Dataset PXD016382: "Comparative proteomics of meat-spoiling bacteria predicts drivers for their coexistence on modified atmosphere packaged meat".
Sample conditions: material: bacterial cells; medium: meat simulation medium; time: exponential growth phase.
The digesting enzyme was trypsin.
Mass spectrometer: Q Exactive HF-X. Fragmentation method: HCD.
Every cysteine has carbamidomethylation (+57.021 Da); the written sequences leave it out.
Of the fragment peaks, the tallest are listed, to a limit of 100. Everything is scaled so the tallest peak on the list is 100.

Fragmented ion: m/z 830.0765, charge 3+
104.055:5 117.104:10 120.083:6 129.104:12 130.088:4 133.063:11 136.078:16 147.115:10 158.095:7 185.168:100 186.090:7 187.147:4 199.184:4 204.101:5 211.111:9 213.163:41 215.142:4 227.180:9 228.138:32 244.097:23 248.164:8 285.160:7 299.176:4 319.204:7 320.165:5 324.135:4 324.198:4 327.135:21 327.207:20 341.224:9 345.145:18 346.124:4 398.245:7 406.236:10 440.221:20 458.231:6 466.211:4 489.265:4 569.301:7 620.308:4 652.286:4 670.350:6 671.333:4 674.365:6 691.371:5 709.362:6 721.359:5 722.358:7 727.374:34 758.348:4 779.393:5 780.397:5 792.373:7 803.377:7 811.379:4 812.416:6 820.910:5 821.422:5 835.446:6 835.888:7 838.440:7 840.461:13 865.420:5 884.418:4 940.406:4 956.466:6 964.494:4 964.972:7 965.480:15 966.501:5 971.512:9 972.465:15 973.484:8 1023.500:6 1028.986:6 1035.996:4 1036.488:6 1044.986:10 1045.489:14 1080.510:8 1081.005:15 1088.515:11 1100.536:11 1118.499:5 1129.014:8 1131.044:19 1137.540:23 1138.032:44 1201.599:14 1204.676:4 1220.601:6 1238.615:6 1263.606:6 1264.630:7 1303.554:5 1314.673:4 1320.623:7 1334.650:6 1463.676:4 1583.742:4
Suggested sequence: VQGFICISPEKESEYTMGAWR
Confidence: good
Mods: only the fixed ones | Elemental formula: C110H166N28O34S2 | Calculated monoisotopic mass: 2487.1563 Da | Share of listed intensity explained: 15% | Cleavages seen: 9 of 20 | Order taken from the database: V1-Q2, F4-I7, P9-E14, A19-R21
Assigned peaks:
Imm-M 104.055
Imm-F 120.083
Imm-Y 136.078
y1-NH3 158.095
b2-NH3 211.111
b2 228.138
b3 285.160
y4 489.265
y5 620.308
y6 721.359
y13(2+) 792.373
y14(2+) 835.888
y7 884.418
b18(2+) 1028.986
y19(2+) 1131.044
y13 1583.742